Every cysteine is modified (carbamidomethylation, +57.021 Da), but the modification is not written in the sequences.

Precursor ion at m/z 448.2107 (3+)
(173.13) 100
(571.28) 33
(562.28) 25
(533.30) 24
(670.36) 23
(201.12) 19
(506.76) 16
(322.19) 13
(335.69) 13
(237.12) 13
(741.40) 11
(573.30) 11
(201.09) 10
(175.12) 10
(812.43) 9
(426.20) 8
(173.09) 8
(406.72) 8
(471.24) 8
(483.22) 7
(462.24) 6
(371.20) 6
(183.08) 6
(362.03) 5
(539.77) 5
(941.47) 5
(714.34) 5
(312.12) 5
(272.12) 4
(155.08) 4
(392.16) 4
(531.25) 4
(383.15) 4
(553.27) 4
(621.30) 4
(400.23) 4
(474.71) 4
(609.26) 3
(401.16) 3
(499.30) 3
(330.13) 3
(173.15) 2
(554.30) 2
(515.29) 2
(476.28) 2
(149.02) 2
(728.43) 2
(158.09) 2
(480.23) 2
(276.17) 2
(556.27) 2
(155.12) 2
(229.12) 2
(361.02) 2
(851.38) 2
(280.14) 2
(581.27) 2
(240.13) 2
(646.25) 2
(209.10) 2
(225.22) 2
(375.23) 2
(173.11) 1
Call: TYINHCELHR
Reliability: 90%
Modifications: only the fixed ones; Molecular formula: C57H87N19O17S; Calculated mass: 1341.6248 Da; Intensity explained: 13%; Cleavages seen: 7 of 9; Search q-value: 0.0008; Observed mass: 1341.610 Da; Order not shown by the fragments: E7-H9
Fragment matches:
a2 237.12
y1 175.12
y6²⁺ 426.20
y7²⁺ 483.22
y8²⁺ 539.77
y5 714.34
y8-NH3²⁺ 531.25
y9²⁺ 621.30
y7-NH3²⁺ 474.71
y4 554.30
y1-NH3 158.09

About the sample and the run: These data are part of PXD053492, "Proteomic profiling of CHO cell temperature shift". The sample was taken from Cricetulus griseus. Recorded for this sample: strain: CHO-K1 (monoclonal antibody producing); material: cells; medium: SFM-II; treatment: 37 °C (no shift). Digestion: trypsin. Run on Orbitrap Eclipse, fragmented with HCD.